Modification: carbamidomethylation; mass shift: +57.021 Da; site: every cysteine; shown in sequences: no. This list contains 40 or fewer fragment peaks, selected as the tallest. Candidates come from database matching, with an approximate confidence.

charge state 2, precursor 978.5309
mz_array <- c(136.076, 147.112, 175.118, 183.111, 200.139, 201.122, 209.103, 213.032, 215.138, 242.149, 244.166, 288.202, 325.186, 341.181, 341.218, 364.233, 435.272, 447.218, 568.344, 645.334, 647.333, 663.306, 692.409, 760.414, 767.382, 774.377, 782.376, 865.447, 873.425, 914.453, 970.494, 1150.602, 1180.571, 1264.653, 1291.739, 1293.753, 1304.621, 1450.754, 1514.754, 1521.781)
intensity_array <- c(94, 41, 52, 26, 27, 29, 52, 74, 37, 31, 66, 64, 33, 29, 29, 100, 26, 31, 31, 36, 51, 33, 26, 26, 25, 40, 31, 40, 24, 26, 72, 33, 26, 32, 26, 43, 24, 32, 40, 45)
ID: ILHATGVNGGIYLSIDNAK
Posterior probability: 99%
PTMs: none
Mass error: -0.2 ppm
Intensity explained: 38%
Cleavages seen: 9 of 18
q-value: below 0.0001
Residues the ladder does not order: T5-V7, G9-Y12, S14-I15, D16-A18
Peak identities: imm(Y) at 136.08, y1 at 147.11, y2-H2O at 200.14, y2-NH3 at 201.12, b3 at 364.23, b4 at 435.27, y4 at 447.22, y6 at 647.33, b7 at 692.41, y7 at 760.41, y17^2 at 865.45, y11 at 1150.60, y12 at 1264.65, y15 at 1521.78

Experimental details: This one is from Danio rerio. Sample details: material: whole brain homogenate. Enzymatic digestion was performed using trypsin. Instrument used: Q Exactive.